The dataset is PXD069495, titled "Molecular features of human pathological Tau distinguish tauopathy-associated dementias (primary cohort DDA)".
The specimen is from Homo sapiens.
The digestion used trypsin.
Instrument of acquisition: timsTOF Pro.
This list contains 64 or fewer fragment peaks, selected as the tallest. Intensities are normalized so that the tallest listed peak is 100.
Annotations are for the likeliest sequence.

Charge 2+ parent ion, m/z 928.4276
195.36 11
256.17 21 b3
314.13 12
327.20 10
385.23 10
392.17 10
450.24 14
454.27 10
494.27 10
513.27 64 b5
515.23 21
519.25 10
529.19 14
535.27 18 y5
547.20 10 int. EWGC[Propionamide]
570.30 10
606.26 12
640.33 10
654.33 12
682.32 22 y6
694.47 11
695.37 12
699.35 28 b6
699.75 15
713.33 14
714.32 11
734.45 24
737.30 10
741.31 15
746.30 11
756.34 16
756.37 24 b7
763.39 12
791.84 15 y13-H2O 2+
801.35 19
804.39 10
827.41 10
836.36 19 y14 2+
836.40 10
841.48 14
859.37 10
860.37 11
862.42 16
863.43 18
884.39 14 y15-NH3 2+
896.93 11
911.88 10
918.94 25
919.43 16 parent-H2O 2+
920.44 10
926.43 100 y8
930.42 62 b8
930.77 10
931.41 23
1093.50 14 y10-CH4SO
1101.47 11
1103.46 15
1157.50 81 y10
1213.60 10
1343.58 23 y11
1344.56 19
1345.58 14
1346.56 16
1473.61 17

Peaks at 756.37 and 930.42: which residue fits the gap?
The gap equals 174.05 and corresponds to cysteine (C) with propionamide, which has a residue mass of 174.05.

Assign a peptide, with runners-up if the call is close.
ALAQEWGC[Propionamide]PFM[Oxidation]ETSAK, 99%

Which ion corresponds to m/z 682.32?
m/z 682.32: y6, the last 6 residues (METSAK), charge 1+.

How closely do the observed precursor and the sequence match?
The calculated m/z equals 928.4213; accordingly, the error equals +6.8 ppm.

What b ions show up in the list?
b3, b5, b6, b7 and b8.